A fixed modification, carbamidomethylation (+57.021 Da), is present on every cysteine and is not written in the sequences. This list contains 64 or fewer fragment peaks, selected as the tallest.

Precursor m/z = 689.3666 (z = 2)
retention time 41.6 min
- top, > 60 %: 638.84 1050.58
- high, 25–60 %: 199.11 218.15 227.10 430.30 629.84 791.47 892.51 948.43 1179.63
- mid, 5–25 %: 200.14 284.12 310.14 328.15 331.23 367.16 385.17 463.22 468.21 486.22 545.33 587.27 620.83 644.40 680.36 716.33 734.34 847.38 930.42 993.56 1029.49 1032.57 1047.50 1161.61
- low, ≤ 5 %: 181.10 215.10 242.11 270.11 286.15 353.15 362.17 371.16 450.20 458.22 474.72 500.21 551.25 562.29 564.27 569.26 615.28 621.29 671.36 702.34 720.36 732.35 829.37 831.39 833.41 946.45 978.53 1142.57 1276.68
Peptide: TPEGTTFVDVLAK, firm, 99%
Mods: none
Elemental formula: C62H100N14O21
Mass error: -0.1 ppm
Explained intensity: 90%
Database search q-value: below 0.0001
Organism: Chaetomium thermophilum
Neutral mass: 1376.719 Da
Order not shown by the fragments: A12-K13
Fragment assignments:
b(2)-18	181.10
b(2)	199.11
y(2)-18	200.14
VD internal	215.10
y(2)	218.15
PE internal	227.10
PEG internal	284.12
b(3)-18	310.14
b(3)	328.15
y(3)	331.23
FVD internal	362.17
b(4)-18	367.16
b(4)	385.17
y(4)	430.30
a(5)	458.22
TFVD internal	463.22
b(5)-18	468.21
b(5)	486.22
y(5)	545.33
b(6)-18	569.26
b(6)	587.27
y(12)-18^2+	629.84
y(12)^2+	638.84
y(6)	644.40
precursor-18^2+	680.36
b(7)-18	716.33
b(7)	734.34
y(7)	791.47
b(8)	833.41
y(8)	892.51
b(9)-18	930.42
b(9)	948.43
y(9)	993.56
b(10)-18	1029.49
y(10)-18	1032.57
b(10)	1047.50
y(10)	1050.58
b(11)-18	1142.57
y(11)-18	1161.61
y(11)	1179.63
y(12)	1276.68

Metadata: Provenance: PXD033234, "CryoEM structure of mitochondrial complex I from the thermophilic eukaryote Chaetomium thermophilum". The analysed material came from Thermochaetoides thermophila. Conditions of this sample: material: purified mitochondrial complex I. Digestion protease: trypsin. How were the spectra acquired? On Orbitrap Fusion Lumos, using HCD.